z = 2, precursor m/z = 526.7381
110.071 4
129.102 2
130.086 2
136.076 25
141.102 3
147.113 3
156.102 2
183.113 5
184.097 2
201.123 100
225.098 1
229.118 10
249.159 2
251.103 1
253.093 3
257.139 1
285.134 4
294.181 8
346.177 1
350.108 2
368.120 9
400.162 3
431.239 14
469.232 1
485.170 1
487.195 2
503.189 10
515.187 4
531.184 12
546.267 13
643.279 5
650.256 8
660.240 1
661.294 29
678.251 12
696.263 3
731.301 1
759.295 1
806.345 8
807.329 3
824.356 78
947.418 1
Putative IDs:
1. DLYDDHFK | near certain, 99%
Monoisotopic mass: 1051.4611 Da | Precursor mass error: +0.5 ppm | Explained intensity: 85% | Bond coverage: 6 of 7 | Neutral mass: 1051.462 Da | Order not fixed by the main ion series: D1-L2
Fragment annotation: 110.071 imm. H; 129.102 y1-H2O; 130.086 y1-NH3; 136.076 imm. Y; 147.113 y1; 201.123 a2; 225.098 internal DH-CO; 229.118 b2; 253.093 internal DH; 257.139 internal HF-CO; 285.134 internal HF; 294.181 y2; 368.120 internal DDH; 400.162 internal DHF; 431.239 y3; 515.187 internal DDHF; 531.184 internal YDDH; 546.267 y4; 643.279 y5-H2O; 661.294 y5; 731.301 a6; 759.295 b6; 806.345 y6-H2O; 807.329 y6-NH3; 824.356 y6

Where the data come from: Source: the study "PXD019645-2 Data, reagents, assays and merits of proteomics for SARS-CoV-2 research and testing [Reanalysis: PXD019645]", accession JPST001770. Cell line proteomes, deep-scale with peptide fractionation; LC-MS/MS on an Orbitrap Fusion Lumos; reanalysed with MaxQuant. Enzymatic digestion was performed using trypsin. What were the spectra measured on? Orbitrap Fusion Lumos.